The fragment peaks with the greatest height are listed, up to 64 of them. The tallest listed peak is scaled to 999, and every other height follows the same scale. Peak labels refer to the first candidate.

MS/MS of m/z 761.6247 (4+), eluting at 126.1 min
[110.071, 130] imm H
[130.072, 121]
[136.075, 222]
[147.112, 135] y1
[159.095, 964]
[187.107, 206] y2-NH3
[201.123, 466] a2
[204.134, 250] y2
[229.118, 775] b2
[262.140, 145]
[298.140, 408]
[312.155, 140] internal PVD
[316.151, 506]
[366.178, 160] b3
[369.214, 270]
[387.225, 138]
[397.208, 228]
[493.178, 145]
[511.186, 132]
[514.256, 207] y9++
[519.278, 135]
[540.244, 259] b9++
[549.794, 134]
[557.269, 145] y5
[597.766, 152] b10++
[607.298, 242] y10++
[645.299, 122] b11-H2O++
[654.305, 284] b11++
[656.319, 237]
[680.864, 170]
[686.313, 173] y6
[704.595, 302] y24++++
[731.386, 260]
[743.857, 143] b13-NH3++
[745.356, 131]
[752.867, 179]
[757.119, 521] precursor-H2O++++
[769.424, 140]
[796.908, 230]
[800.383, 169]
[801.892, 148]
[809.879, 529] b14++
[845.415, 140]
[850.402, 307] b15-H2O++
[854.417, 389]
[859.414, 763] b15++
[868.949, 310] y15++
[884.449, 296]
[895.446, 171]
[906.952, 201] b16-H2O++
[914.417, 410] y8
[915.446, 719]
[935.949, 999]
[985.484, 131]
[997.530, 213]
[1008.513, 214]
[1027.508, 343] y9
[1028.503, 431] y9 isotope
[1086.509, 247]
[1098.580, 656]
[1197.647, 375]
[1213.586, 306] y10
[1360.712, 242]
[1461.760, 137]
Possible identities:
1. EVHEGFDKHDIPVDVLWLDIEHTDGK	99%
Modifications: none
Molecular formula: C137H203N35O44
Calculated mass: 3042.4723 Da
Intensity explained: 45%
Backbone bonds with an ion: 14 of 25
Measured neutral mass: 3042.470 Da
Order not fixed by the main ion series: E1-V2, E4-H9, P12-D14, D19-I20, H22-D24
Probably mixed in: IDSVYDMTYVTLDIHSAVDK (3+), giving 262.140 is y2; 316.151 is b3; 519.278 is y5; 769.424 is y7; 884.449 is y8; 997.530 is y9; 1098.580 is y10; 1197.647 is y11; 1360.712 is y12; 1461.760 is y13

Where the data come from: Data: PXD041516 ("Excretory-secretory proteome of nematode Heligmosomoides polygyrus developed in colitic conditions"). organism=Heligmosomoides polygyrus bakeri. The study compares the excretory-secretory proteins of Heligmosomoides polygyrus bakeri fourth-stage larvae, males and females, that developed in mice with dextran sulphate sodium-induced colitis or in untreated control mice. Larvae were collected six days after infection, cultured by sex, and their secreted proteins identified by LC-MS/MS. The sample: material: excretory-secretory products; time: L4 stage (6 days post infection). Protein digestion was performed with trypsin. Mass spectrometer used: LTQ Orbitrap Elite.